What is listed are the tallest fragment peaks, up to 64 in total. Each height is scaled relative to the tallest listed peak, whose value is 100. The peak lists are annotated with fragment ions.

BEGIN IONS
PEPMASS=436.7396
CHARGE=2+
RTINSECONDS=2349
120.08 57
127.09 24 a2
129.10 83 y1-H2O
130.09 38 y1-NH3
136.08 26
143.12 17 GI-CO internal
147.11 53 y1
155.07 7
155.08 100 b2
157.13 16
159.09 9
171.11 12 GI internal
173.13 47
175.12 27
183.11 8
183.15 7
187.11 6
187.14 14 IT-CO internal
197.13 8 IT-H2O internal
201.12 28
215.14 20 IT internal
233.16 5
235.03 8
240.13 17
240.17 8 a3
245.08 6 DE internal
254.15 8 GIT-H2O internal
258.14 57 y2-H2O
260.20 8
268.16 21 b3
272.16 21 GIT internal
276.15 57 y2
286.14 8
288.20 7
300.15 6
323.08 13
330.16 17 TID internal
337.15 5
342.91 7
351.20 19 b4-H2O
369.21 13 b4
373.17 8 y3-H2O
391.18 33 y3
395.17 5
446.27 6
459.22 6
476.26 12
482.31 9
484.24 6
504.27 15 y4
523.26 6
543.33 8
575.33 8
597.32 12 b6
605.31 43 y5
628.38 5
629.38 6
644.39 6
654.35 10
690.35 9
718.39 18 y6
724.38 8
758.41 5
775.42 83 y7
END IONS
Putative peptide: PGITIDEK, almost certain, 99%
Modified residues: none
Chemical formula: C38H65N9O14
Calculated mass: 871.4651 Da
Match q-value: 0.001
Measured neutral mass: 871.465 Da
Peptide ends: one end was not made by the enzyme
Order not shown by the fragments: none

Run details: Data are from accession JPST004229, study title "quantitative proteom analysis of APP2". The sample was taken from Arabidopsis thaliana. The study examines how Rubisco large subunit (RbcL) in Arabidopsis is processed at its N-terminus by chloroplast aminopeptidases (MetAP1C, AMPP2) and the acetyltransferase GNAT7. It asks how disrupting this pathway affects Rubisco assembly, stimulation and stability. This dataset is a quantitative proteome analysis related to AMPP2. Peptides were produced with trypsin as the protease. The spectra come from Orbitrap Exploris 480, and fragmentation was by HCD.